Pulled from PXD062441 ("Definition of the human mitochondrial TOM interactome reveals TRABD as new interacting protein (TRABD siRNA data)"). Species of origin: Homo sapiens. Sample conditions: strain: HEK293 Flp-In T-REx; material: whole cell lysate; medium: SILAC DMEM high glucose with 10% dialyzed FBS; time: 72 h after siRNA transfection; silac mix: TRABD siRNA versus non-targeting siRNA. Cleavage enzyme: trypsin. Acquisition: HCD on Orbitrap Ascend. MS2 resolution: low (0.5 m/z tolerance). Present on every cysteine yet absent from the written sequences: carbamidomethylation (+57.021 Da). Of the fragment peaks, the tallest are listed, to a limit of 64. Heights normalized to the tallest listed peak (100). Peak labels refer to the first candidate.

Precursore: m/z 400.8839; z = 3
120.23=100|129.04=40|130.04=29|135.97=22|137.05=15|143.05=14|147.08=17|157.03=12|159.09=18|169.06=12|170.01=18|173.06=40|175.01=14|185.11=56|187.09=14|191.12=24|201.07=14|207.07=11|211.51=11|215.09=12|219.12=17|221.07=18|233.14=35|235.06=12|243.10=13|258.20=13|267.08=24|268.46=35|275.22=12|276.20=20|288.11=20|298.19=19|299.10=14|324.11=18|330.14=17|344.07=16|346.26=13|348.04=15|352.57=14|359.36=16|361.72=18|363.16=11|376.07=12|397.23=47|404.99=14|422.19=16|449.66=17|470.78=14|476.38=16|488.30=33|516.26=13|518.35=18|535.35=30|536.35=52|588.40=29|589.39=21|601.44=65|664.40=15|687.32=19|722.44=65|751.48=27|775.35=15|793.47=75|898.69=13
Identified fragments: 185.11: y1 +R[Label:13C(6)15N(4)], 298.19: y2 +I, 722.44: y6, 361.72: y6++, 793.47: y7 +A, 397.23: y7++, 470.78: y8++ +F, 233.14: a2, 518.35: y4-H2O or b5-H2O, 536.35: y4 or b5, 120.23: immonium F
Assignment: LFFAGEHTIR[Label:13C(6)15N(4)] (0.99)
Molecular formula: C50[13C]6H83N11[15N]4O14 | Bonds covered: 5 of 9 | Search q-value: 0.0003 | Protein match: Lysine-specific histone demethylase 1A (KDM1A, O60341) | Protein positions: 796-805 | Neutral mass: 1199.630 Da